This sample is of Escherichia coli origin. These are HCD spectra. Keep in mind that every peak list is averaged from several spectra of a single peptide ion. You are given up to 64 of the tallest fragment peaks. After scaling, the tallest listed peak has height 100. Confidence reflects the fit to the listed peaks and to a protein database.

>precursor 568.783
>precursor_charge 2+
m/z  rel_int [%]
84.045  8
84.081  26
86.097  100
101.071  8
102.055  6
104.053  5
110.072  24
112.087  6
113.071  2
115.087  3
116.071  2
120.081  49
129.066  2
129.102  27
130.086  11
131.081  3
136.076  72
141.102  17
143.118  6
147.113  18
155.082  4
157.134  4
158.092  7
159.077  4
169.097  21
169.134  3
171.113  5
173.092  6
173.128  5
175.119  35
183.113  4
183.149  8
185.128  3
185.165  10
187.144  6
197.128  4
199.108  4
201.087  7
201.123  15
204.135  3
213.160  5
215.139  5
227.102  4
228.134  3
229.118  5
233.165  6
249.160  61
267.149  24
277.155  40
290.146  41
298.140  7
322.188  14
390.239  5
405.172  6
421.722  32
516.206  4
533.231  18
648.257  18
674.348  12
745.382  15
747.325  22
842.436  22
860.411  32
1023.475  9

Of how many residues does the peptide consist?
Residues: 9.

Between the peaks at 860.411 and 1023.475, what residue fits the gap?
gap=163.064; residue=tyrosine (Y); residue mass=163.063

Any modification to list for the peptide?
Yes, list deamidation on N7.

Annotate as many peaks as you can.
175.119 y1 +R
290.146 y2 +D
405.172 y3 +N(+0.98)
533.231 y4 +Q
648.257 y5 +D
747.325 y6 +V
860.411 y7 +L
1023.475 y8 +Y
277.155 b2 +IY
390.239 b3 +L
158.092 y1-NH3
516.206 y4-NH3
249.160 a2
185.165 internal-LV-CO
213.160 internal-LV
84.045 imm Q-NH3
86.097 imm L/I
101.071 imm Q
112.087 imm R-NH3
136.076 imm Y

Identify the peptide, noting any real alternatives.
#1 IYLVDQN(+0.98)DR - confident

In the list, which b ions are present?
b2 and b3.

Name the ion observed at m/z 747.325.
That's y6 at m/z 747.325, in other words the last 6 residues (VDQNDR), charge 1+.

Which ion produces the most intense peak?
The signal at m/z 86.097 corresponds to imm L/I, namely the immonium ion of leucine or isoleucine.

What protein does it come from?
Outer membrane protein assembly factor BamB (bamB, P77774), residues 296 to 304.